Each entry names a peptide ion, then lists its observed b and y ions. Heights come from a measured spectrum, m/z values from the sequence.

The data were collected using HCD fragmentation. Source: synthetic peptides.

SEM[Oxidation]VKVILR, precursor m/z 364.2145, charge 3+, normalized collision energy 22
175.119 / 59 = y1
217.082 / 176 = b2
250.681 / 29 = y4++
288.203 / 206 = y2
314.729 / 88 = y5++
364.117 / 118 = b3
401.287 / 294 = y3
437.781 / 999 = y7++
463.186 / 59 = b4
500.355 / 235 = y4
502.302 / 558 = y8++
628.450 / 59 = y5
690.349 / 59 = b6

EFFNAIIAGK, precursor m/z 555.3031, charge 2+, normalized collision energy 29
147.113 / 180 = y1
204.134 / 420 = y2
275.171 / 759 = y3
277.118 / 380 = b2
388.255 / 889 = y4
417.248 / 130 = y8++
501.340 / 519 = y5
572.377 / 629 = y6
686.420 / 929 = y7
833.488 / 999 = y8

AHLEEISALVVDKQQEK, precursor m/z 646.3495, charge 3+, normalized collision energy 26
147.113 / 50 = y1
209.103 / 669 = b2
276.155 / 30 = y2
322.187 / 210 = b3
330.687 / 80 = y5++
388.201 / 30 = y6++
390.698 / 20 = b7++
404.214 / 20 = y3
426.217 / 20 = b8++
437.735 / 90 = y7++
451.230 / 40 = b4
482.759 / 80 = b9++
487.269 / 80 = y8++
532.273 / 60 = y4
543.811 / 40 = y9++
579.330 / 30 = y10++
580.273 / 40 = b5
622.846 / 40 = y11++
660.367 / 70 = y5
679.388 / 50 = y12++
693.357 / 50 = b6
743.909 / 110 = y13++
767.417 / 10 = b14++
775.394 / 160 = y6
780.389 / 40 = b7
808.430 / 390 = y14++
831.446 / 20 = b15++
851.426 / 150 = b8
864.973 / 999 = y15++
874.463 / 270 = y7
895.968 / 30 = b16++
964.510 / 160 = b9
973.531 / 130 = y8
1063.578 / 60 = b10
1086.615 / 40 = y9
1157.652 / 20 = y10
1162.647 / 10 = b11
1244.684 / 20 = y11
1277.674 / 10 = b12

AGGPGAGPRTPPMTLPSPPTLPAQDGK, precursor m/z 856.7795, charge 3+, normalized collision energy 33
129.066 / 40 = b2
147.113 / 100 = y1
186.087 / 30 = b3
204.134 / 130 = y2
283.140 / 50 = b4
319.161 / 150 = y3
340.162 / 80 = b5
411.199 / 80 = b6
447.220 / 50 = y4
460.241 / 30 = b11++
463.751 / 120 = y9++
468.220 / 30 = b7
508.767 / 80 = b12++
512.277 / 999 = y10++
518.257 / 70 = y5
574.287 / 90 = b13++
615.310 / 799 = y6
624.811 / 50 = b14++
711.385 / 30 = y14++
721.374 / 60 = b9
728.394 / 130 = y7
822.422 / 150 = b10
829.441 / 100 = y8
926.494 / 280 = y9
1023.547 / 509 = y10
1110.579 / 60 = y11
1147.568 / 80 = b13
1207.632 / 200 = y12
1220.636 / 70 = y25++
1248.615 / 140 = b14
1361.699 / 220 = b15
1545.784 / 50 = b17

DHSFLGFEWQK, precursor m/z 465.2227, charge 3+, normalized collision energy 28
147.113 / 470 = y1
253.093 / 390 = b2
275.171 / 220 = y2
340.125 / 400 = b3
369.184 / 260 = y5++
461.251 / 679 = y3
487.194 / 949 = b4
590.293 / 969 = y4
600.278 / 240 = b5
657.299 / 999 = b6
737.362 / 360 = y5
794.383 / 859 = y6
804.367 / 170 = b7
933.410 / 100 = b8

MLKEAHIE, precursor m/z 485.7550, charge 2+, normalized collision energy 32
148.060 / 110 = y1
245.132 / 180 = b2
261.145 / 250 = y2
355.686 / 300 = b6++
363.693 / 240 = y6++
373.227 / 30 = b3
398.203 / 200 = y3
412.228 / 30 = b7++
420.235 / 230 = y7++
469.241 / 190 = y4
502.269 / 50 = b4
573.307 / 30 = b5
598.283 / 370 = y5
710.365 / 480 = b6
726.378 / 999 = y6
839.462 / 340 = y7

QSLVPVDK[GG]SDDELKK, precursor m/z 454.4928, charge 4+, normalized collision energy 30
147.113 / 270 = y1
194.650 / 20 = y3++
216.098 / 140 = b2
275.208 / 220 = y2
316.684 / 90 = y5++
329.182 / 320 = b3
374.198 / 40 = y6++
388.292 / 140 = y3
417.714 / 140 = y7++
428.250 / 509 = b4
463.240 / 909 = y11+++
496.263 / 20 = y12+++
517.334 / 140 = y4
525.303 / 180 = b5
538.783 / 300 = y8++
596.296 / 879 = y9++
632.361 / 210 = y5
645.830 / 370 = y10++
694.357 / 999 = y11++
714.336 / 160 = b12++
743.891 / 50 = y12++
747.388 / 190 = y6
834.420 / 509 = y7
1076.558 / 40 = y8
1191.585 / 80 = y9
1290.654 / 20 = y10

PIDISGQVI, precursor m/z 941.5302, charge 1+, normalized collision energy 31
211.144 / 120 = b2
231.170 / 10 = y2
326.171 / 999 = b3
359.229 / 10 = y3
439.255 / 260 = b4
503.282 / 20 = y5
526.287 / 160 = b5
583.309 / 50 = b6
711.367 / 320 = b7
810.436 / 180 = b8

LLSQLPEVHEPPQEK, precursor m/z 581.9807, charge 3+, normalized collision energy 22
227.175 / 200 = b2
314.207 / 20 = b3
442.266 / 20 = b4
482.248 / 20 = y8++
555.350 / 30 = b5
573.811 / 20 = b10++
595.296 / 190 = y10++
598.320 / 40 = y5
651.838 / 120 = y11++
715.867 / 60 = y12++
759.383 / 999 = y13++
815.925 / 100 = y14++
864.421 / 10 = y7
1189.585 / 20 = y10